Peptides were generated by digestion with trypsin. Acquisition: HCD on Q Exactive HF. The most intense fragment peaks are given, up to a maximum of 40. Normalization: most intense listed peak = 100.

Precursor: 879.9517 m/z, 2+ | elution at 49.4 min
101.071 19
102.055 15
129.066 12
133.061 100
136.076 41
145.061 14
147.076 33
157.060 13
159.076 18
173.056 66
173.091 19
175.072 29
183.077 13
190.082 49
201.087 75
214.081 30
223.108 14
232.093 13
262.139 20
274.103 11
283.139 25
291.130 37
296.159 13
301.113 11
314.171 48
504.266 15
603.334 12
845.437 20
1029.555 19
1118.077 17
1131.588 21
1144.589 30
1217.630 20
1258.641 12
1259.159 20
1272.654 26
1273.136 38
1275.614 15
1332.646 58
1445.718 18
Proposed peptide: EALLGMDALNQVEIDK (0.99)
Mods: none
Molecular formula: C75H127N19O27S
Theoretical neutral mass: 1757.8870 Da
Mass error: +1.1 ppm
Bonds covered: 10 of 15
Precursor neutral mass: 1757.889 Da
Fragment ions:
- 262.139: y2
- 504.266: y4
- 603.334: y5
- 845.437: y7
- 1029.555: y9
- 1144.589: y10
- 1275.614: y11
- 1332.646: y12
- 1445.718: y13
- 201.087: b2
- 314.171: b3
- 183.077: b2-H2O
- 296.159: b3-H2O
- 102.055: a1
- 173.091: a2
- 101.071: imm Q